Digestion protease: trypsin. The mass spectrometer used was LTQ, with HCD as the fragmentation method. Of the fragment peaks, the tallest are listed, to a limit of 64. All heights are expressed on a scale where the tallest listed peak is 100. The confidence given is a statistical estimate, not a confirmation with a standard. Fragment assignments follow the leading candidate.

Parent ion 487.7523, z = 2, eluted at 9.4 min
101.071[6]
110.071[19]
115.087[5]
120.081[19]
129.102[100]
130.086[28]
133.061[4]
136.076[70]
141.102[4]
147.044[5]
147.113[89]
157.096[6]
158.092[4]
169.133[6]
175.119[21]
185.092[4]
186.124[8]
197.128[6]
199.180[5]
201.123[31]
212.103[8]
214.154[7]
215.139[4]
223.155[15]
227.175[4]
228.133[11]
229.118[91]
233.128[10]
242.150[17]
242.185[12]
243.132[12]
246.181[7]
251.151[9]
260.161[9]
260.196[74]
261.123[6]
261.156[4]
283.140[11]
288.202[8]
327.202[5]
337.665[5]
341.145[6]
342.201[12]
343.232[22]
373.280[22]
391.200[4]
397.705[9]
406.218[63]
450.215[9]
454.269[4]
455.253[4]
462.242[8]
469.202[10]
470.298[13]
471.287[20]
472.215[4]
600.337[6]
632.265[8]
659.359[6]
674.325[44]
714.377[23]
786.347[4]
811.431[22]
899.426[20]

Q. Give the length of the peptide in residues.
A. The peptide has 8 residues.

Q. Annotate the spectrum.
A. [(147.113, "y1+"), (246.181, "y2+"), (343.232, "y3+"), (471.287, "y4+"), (600.337, "y5+"), (714.377, "y6+"), (811.431, "y7+"), (406.218, "y7++"), (261.123, "b2+"), (632.265, "b5+"), (129.102, "y1-H2O+"), (130.086, "y1-NH3+"), (454.269, "y4-NH3+"), (397.705, "y7-NH3++"), (233.128, "a2+"), (341.145, "int(PNE)"), (469.202, "int(PNEQ)"), (101.071, "imm(Q)"), (136.076, "imm(Y)")]

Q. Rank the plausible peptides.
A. YPNEQPVK
Est. probability: 99%

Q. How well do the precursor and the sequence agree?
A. Error +3.2 ppm vs. calculated m/z 487.7507.

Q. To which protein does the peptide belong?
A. Exopolygalacturonase clone GBGA483 (At3g07850, P49063), residues 294 to 301; it is shared, with other genes numbering 7.

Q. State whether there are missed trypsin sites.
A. Missed cleavages: none.